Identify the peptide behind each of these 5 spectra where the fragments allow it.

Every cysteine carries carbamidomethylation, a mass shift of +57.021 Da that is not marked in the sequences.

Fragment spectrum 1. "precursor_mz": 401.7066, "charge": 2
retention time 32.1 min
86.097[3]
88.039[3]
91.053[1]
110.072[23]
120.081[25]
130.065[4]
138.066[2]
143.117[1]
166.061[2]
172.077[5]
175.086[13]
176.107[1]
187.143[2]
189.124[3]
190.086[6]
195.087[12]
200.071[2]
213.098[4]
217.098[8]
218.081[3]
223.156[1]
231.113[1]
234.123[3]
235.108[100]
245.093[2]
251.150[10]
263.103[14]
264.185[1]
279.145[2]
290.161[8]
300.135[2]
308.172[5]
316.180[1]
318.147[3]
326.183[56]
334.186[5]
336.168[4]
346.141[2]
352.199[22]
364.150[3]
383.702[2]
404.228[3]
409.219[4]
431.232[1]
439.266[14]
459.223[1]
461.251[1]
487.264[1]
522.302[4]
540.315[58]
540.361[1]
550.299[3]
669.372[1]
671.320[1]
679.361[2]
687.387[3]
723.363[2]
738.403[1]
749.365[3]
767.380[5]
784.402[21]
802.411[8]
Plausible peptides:
1) DFTIHGL (confident)
Ion assignments:
  235.11 a2
  540.32 y5
  326.18 y3
  120.08 F immonium
  110.07 H immonium
  352.20 int(TIH)
  263.10 b2
  439.27 y4
  195.09 int(HG)
  251.15 int(IH)
  802.41 precursor
  334.19 int(TIH-H2O)
  308.17 y3-H2O
  409.22 int(TIHG)
  522.30 y5-H2O
  88.04 a1
  364.15 b3
  86.10 L/I immonium
  687.39 y6
  189.12 y2
  346.14 b3-H2O
  245.09 b2-H2O
  669.37 y6-H2O
  223.16 int(IH-CO)
  459.22 b4-H2O
  671.32 b6

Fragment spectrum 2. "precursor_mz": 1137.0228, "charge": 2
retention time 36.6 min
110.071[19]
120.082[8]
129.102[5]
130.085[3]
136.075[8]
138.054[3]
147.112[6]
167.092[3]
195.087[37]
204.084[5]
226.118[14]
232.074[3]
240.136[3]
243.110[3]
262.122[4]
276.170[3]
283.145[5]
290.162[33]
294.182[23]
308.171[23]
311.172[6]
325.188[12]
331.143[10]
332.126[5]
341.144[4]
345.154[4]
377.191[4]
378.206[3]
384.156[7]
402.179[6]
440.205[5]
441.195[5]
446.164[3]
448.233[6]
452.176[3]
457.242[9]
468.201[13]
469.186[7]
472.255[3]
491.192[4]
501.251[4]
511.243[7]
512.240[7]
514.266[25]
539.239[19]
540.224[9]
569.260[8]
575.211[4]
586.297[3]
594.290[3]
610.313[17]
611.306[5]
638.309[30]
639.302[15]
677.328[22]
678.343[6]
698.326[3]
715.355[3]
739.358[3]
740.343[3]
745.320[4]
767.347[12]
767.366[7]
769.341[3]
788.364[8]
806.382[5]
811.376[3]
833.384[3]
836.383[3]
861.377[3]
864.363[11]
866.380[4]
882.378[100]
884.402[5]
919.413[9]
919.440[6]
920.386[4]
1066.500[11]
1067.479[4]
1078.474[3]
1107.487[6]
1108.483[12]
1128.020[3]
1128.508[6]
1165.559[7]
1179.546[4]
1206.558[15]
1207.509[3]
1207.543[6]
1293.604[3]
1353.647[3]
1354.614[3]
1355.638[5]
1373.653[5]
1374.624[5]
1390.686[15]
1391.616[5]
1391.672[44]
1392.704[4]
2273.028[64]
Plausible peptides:
1) HGLCAVEDPQVFNQYGYFK as its M+1 isotope (likely)
2) HGLCAVEDPQ(+0.98)VFNQYGYFK (unlikely)
Deamidation and a 13C precursor both add about 1 Da.
Ion assignments for the leading candidate:
  882.38 b8
  195.09 b2
  290.16 b3-H2O
  638.31 b6
  514.27 y4
  294.18 y2
  308.17 b3
  677.33 y5
  539.24 b5
  110.07 H immonium
  610.31 a6
  1390.69 y11
  1206.56 b11
  226.12 int(PQ)
  468.20 b4
  767.35 b7
  1108.48 b10 isotope
  325.19 int(PQV)
  1066.50 y8
  864.36 b8-H2O
  331.14 int(GLC)
  457.24 y3
  120.08 F immonium
  136.08 Y immonium
  788.36 y6-NH3
  1165.56 y9
  384.16 int(YGY)
  511.24 a5
  1107.49 b10
  147.11 y1
  402.18 int(GLCA)
  919.44 y7
  441.20 int(VEDP)
  440.21 a4
  129.10 y1-H2O
  1373.65 y11-NH3
  341.14 int(DPQ)
  1128.02 precursor-NH3++
  276.17 y2-H2O
  739.36 a7
  130.09 y1-NH3
  167.09 a2
  472.26 int(PQVF)
  243.11 int(NQ)
  232.07 int(CA)
  586.30 int(PQVFN)

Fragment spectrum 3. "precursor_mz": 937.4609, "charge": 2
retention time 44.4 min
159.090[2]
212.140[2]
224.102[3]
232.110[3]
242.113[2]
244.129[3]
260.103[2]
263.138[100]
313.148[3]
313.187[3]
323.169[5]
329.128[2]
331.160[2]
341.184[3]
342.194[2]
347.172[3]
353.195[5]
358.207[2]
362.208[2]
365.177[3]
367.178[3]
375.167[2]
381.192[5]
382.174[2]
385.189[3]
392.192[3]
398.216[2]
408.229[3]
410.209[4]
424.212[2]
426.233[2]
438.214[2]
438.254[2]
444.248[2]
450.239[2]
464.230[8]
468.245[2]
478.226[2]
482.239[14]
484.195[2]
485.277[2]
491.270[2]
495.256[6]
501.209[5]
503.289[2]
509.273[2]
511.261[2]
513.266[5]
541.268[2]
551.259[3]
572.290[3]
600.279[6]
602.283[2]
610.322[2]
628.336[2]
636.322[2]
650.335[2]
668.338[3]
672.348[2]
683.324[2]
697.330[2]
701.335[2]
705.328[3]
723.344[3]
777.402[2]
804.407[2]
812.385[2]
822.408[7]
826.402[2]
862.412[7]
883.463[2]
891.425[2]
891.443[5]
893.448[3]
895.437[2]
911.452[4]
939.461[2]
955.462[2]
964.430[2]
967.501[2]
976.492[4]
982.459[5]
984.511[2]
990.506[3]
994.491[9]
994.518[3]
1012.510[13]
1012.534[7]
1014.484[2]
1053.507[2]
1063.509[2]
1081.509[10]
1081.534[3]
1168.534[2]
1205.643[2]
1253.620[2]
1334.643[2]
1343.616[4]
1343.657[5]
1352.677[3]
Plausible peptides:
1) SVGSLSPPWTPGSVCVPF (confident)
Ion assignments:
  263.14 y2
  482.24 int(PPWT)
  1012.51 b10
  994.49 b10-H2O
  862.41 y8
  600.28 int(PGSVCV)
  501.21 int(PGSVC)
  513.27 b6-H2O
  1343.66 y12
  381.19 int(PPW)
  911.45 b9
  224.10 int(PGS-H2O)
  313.15 b4-H2O
  244.13 b3
  893.45 b9-H2O
  1352.68 b14
  341.18 int(PGSV)
  367.18 int(PWT-H2O)
  385.19 int(PWT)
  362.21 y3
  444.25 b5
  984.51 a10
  1253.62 b13
  610.32 b7-H2O
  883.46 a9
  242.11 int(PGS)
  426.23 b5-H2O
  331.16 b4
  628.34 b7
  159.09 W immonium

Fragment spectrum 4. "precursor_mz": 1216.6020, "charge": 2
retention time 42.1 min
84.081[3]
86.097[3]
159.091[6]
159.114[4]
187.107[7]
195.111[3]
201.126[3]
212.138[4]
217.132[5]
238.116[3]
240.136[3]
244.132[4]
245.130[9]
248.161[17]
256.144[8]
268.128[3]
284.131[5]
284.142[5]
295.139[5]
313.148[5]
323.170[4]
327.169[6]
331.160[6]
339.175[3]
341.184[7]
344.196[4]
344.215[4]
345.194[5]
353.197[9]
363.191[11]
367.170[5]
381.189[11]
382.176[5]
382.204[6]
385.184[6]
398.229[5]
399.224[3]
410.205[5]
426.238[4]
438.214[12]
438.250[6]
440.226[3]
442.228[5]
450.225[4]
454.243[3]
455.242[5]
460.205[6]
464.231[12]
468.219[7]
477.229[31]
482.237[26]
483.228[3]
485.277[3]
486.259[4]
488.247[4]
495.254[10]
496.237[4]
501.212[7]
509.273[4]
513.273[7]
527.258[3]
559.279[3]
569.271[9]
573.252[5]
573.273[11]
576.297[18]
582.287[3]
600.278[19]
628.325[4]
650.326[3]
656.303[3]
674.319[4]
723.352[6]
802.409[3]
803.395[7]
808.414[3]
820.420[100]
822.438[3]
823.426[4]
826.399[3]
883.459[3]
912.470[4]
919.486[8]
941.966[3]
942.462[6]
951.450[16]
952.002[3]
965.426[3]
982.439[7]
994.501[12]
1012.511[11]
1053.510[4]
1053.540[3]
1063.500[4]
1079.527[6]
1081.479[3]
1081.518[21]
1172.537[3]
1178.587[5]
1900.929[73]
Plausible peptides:
1) SVGSLSPPWTPGSVCVPFVNDTK as its M+1 isotope (confident)
Ion assignments:
  820.42 y7
  1900.93 y17
  477.23 y4
  482.24 int(PPWT)
  600.28 int(PGSVCV)
  576.30 y5
  248.16 y2
  381.19 int(PPW)
  1012.51 b10
  363.19 y3
  245.13 int(PF)
  919.49 y8
  341.18 int(PGSV)
  513.27 b6-H2O
  187.11 b2
  501.21 int(PGSVC)
  803.40 y7-NH3
  159.09 W immonium
  942.46 y17-NH3++
  1079.53 y9
  460.21 y4-NH3
  331.16 b4
  385.18 int(PWT)
  313.15 b4-H2O
  1178.59 y10
  217.13 int(PF-CO)
  244.13 b3
  344.20 int(VPF)
  674.32 int(PFVNDT)
  628.33 b7
  159.11 a2
  426.24 b5-H2O
  802.41 y7-H2O
  941.97 y17-H2O++
  195.11 int(PP)
  559.28 y5-NH3
  84.08 K-NH3 immonium
  86.10 L/I immonium

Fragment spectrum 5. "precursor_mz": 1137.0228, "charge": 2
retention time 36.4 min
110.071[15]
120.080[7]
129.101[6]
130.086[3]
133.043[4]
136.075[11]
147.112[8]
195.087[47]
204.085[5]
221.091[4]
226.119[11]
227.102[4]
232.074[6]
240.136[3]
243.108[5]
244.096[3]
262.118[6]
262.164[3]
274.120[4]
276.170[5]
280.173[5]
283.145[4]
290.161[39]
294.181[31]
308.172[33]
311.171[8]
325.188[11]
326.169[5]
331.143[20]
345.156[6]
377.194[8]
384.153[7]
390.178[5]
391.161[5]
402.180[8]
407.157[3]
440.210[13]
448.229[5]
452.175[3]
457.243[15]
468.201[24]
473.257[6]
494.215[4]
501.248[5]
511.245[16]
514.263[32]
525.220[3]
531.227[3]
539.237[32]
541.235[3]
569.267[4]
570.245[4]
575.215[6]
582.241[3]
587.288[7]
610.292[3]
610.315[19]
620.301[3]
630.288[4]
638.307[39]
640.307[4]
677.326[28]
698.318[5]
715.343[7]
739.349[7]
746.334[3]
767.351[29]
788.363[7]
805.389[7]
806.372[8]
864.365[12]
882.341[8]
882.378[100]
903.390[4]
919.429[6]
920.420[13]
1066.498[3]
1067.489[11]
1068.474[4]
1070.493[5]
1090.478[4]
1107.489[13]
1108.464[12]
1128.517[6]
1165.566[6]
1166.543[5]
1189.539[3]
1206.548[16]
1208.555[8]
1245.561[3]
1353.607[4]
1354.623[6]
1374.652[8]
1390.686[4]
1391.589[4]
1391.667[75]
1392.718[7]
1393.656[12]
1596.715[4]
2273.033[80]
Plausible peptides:
1) HGLCAVEDPQVFNQ(+0.98)YGYFK (likely)
2) HGLCAVEDPQVFN(+0.98)QYGYFK (unlikely)
Too few site-determining ions to place the modification firmly.
Ion assignments for the leading candidate:
  882.38 b8
  2273.03 precursor
  1391.67 y11
  195.09 b2
  290.16 b3-H2O
  638.31 b6
  308.17 b3
  514.26 y4
  539.24 b5
  294.18 y2
  767.35 b7
  677.33 y5
  468.20 b4
  331.14 int(GLC)
  610.32 a6
  511.25 a5
  1206.55 b11
  110.07 H immonium
  457.24 y3
  440.21 y3-NH3
  1107.49 b10
  920.42 y7
  864.37 b8-H2O
  226.12 int(PQ)
  325.19 int(PQV)
  136.08 Y immonium
  1067.49 y8
  147.11 y1
  806.37 y6
  1374.65 y11-NH3
  402.18 int(GLCA)
  384.15 int(YGY)
  715.34 int(PQVFNQ(+0.98))
  120.08 F immonium
  739.35 a7
  262.12 int(FN)
  1128.52 precursor-NH3++
  129.10 y1-H2O
  345.16 int(LCA)
  232.07 int(CA)
  391.16 int(FNQ(+0.98))
  276.17 y2-H2O
  280.17 a3
  1166.54 y9
  1068.47 y18++
  903.39 y7-NH3
  221.09 int(YG)
  1353.61 b12
  274.12 int(LC)
  1596.72 b14
  133.04 C(cam) immonium
  1090.48 b10-NH3
  1189.54 b11-NH3
  130.09 y1-NH3
  407.16 int(NQ(+0.98)Y)
  620.30 b6-H2O

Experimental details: The sample is from Schistosoma haematobium. Digestion of the proteins employed trypsin. What were the spectra measured on? TripleTOF 5600.